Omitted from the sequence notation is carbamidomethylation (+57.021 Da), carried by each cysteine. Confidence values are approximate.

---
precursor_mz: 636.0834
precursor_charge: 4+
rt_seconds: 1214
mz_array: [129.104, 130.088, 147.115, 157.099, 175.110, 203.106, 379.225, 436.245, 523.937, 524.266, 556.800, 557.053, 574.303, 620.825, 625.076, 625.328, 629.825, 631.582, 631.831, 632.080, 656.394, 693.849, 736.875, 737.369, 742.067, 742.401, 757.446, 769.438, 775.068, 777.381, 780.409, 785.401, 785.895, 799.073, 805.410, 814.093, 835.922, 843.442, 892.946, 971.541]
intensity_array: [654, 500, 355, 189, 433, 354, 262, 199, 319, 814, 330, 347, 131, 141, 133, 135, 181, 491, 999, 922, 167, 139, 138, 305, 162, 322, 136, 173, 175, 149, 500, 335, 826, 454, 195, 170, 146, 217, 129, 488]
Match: TTNTRPATKPSQGQSN[Deamidated]NTNRPAAK (60%) / TTNTRPATKPSQGQSNN[Deamidated]TNRPAAK (20%) / TTNTRPATKPSQGQ[Deamidated]SNNTNRPAAK (5%)
Too few site-determining ions to place the modification firmly.
Organism: Carnobacterium maltaromaticum
Measured neutral mass: 2540.304 Da
Labelled peaks, assuming the first: 147.12 y1; 656.39 y6; 757.45 y7; 379.23 y7²⁺; 436.25 y8²⁺; 629.83 y12²⁺; 693.85 y13²⁺; 737.37 y14²⁺; 785.90 y15²⁺; 524.27 y15³⁺; 780.41 y22³⁺; 814.09 y23³⁺; 203.11 b2; 574.30 b5; 742.40 b7; 843.44 b8; 971.54 b9; 835.92 b16²⁺; 892.95 b17²⁺; 799.07 b23³⁺; 129.10 y1-H2O; 130.09 y1-NH3; 777.38 y15-NH3²⁺; 175.11 a2; 631.58 prec-H2O⁴⁺; 631.83 prec-NH3⁴⁺; 632.08 prec-NH3⁴⁺ iso1

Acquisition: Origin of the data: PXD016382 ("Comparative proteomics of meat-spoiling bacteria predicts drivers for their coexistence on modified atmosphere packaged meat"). Sample conditions: material: bacterial cells; medium: meat simulation medium; time: exponential growth phase. The digest was prepared with trypsin. MS instrument: Q Exactive HF-X | fragmentation: HCD.